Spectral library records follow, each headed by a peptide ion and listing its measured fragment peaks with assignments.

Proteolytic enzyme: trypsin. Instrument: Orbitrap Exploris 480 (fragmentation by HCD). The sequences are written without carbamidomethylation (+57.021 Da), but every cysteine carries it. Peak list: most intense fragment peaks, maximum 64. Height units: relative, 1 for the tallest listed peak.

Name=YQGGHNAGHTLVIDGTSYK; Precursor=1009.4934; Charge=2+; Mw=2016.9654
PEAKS
136.076 | 0.160 imm Y
147.112 | 0.115 y1
181.097 | 0.081
252.110 | 0.052 int. HN
275.104 | 0.054 b2-NH3
292.129 | 0.082 b2
310.175 | 0.201 y2
397.206 | 0.289 y3
398.215 | 0.061
515.232 | 0.082 a5
537.263 | 0.094 y5-H2O
543.228 | 0.245 b5
555.275 | 1.000 y5
657.273 | 0.225 b6
670.300 | 0.481 y6
674.838 | 0.058 b13++
728.311 | 0.324 b7
732.344 | 0.078 b14++
782.362 | 0.085
783.385 | 0.481 y7
785.339 | 0.146 b8
806.370 | 0.075
806.906 | 0.128 y15++
835.391 | 0.060
836.892 | 0.052
837.391 | 0.100
845.907 | 0.075 b17-H2O++
846.397 | 0.092 b17-NH3++
854.388 | 0.141
854.920 | 0.076 b17++
863.927 | 0.279 y17++
864.425 | 0.362 y17++ M+1
882.450 | 0.259 y8
894.400 | 0.066 a9
919.445 | 0.072 y18-NH3++
922.386 | 0.224 b9
927.939 | 0.111 b18-NH3++
928.452 | 0.077
944.490 | 0.052
945.483 | 0.086
946.466 | 0.060
948.430 | 0.057
966.455 | 0.188
987.502 | 0.100
991.471 | 0.131
992.477 | 0.436
995.532 | 0.133 y9
1000.481 | 0.416 p-H2O++
1000.980 | 0.637 p-NH3++
1001.962 | 0.060
1023.429 | 0.111 b10
1096.572 | 0.233 y10
1097.592 | 0.123
1136.522 | 0.244 b11
1172.600 | 0.056
1233.644 | 0.164 y11
1235.594 | 0.413 b12
1290.671 | 0.304 y12
1348.676 | 0.248 b13
1361.713 | 0.233 y13
1362.697 | 0.170
1463.700 | 0.504 b14
1475.746 | 0.229 y14
1621.798 | 0.066 b16
Confidence in the match: 99%

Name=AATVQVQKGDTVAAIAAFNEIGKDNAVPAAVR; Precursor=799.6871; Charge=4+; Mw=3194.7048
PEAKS
120.081 | 0.109 imm F
129.102 | 0.529
136.076 | 0.106
143.081 | 0.065 b2
147.113 | 0.052
173.129 | 0.054
175.119 | 0.117 y1
226.118 | 0.073 b3-H2O
234.123 | 0.087
244.129 | 0.100 b3
257.160 | 0.188 y5++
276.170 | 0.069
325.187 | 0.116 b4-H2O
343.198 | 0.077 b4
458.237 | 0.126
497.283 | 0.061
513.314 | 1.000 y5
541.291 | 0.122 b11-H2O++
542.277 | 0.057
550.290 | 0.147 b11++
570.328 | 0.077 b6
577.309 | 0.056
590.820 | 0.076 b12-H2O++
599.824 | 0.119 b12++
611.319 | 0.058
612.393 | 0.100
613.313 | 0.057
626.338 | 0.080 b13-H2O++
635.343 | 0.240 b13++
661.862 | 0.090 b14-H2O++
670.382 | 0.081
670.862 | 0.227 b14++
683.422 | 0.051 y7
698.380 | 0.070 b7
700.367 | 0.067
710.394 | 0.052
727.394 | 0.158 b15++
771.391 | 0.071
789.375 | 0.070
797.463 | 0.079 y8
825.425 | 0.063
828.441 | 0.053
836.445 | 0.324 y16++
839.895 | 0.108
857.351 | 0.061
871.963 | 0.543 b18++
882.923 | 0.089
912.495 | 0.115 y9
928.505 | 0.212 y18++
964.021 | 0.245 y19++
998.535 | 0.085 b10
999.540 | 0.264 y20++
1018.475 | 0.153
1060.554 | 0.180
1061.534 | 0.089
1075.016 | 0.073
1081.561 | 0.079 b11-H2O
1097.608 | 0.157 y11
1099.580 | 0.161 b11
1140.637 | 0.148
1142.491 | 0.056
1198.655 | 0.067 b12
1340.715 | 0.075 b14
1453.789 | 0.058 b15
Confidence in the match: 99%